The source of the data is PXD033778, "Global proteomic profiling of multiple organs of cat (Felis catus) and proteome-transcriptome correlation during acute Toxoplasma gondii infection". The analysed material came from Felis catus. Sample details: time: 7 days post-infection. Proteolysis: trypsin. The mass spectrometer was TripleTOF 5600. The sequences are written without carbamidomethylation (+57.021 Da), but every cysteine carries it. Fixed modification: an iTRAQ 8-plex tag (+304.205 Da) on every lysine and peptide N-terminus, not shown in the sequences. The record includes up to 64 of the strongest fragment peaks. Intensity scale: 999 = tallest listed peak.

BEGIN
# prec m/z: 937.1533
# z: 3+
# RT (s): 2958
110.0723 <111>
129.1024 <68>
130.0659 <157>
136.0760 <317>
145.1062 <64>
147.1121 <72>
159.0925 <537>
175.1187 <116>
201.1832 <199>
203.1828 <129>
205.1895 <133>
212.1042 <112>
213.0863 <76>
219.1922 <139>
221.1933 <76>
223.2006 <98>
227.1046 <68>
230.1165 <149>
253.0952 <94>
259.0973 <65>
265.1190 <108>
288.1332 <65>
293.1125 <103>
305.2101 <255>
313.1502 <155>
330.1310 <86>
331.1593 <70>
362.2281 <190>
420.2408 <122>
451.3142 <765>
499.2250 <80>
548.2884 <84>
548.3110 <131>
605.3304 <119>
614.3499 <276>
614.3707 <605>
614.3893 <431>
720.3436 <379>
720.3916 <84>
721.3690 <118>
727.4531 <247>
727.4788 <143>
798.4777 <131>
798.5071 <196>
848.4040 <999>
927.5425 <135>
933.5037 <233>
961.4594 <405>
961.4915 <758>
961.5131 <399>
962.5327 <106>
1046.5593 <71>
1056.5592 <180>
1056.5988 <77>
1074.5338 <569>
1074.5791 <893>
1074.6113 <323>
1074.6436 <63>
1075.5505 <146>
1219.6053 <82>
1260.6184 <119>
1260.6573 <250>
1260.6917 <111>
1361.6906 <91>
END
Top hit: GWGDQLIWTQTYEEALYK
Confidence in the match: 0.99
Not ruled out: nothing close
Chemical formula: C117[13C]14H193N29[15N]2O37; Calculated mass: 2808.4584 Da; Bond coverage: 15 of 17; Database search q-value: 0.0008; Source protein: Anterior gradient 2, protein disulphide isomerase family member (AGR2, A0ABI7W0Z2); Residues whose order the peaks leave open: Q10-Y12
Labelled peaks: 136.0760 -> immonium Y; 159.0925 -> immonium W; 288.1332 -> int(WT); 293.1125 -> int(YE); 305.2101 -> whole tag; 313.1502 -> int(TQT-H2O); 331.1593 -> int(TQT); 362.2281 -> b1; 451.3142 -> y1; 548.3110 -> b2; 605.3304 -> b3; 614.3893 -> y2; 720.3436 -> b4; 727.4531 -> y3; 798.5071 -> y4; 848.4040 -> b5; 927.5425 -> y5; 933.5037 -> a6; 961.5131 -> b6; 1056.5592 -> b7-H2O; 1056.5988 -> y6; 1074.5791 -> b7; 1260.6573 -> b8; 1361.6906 -> b9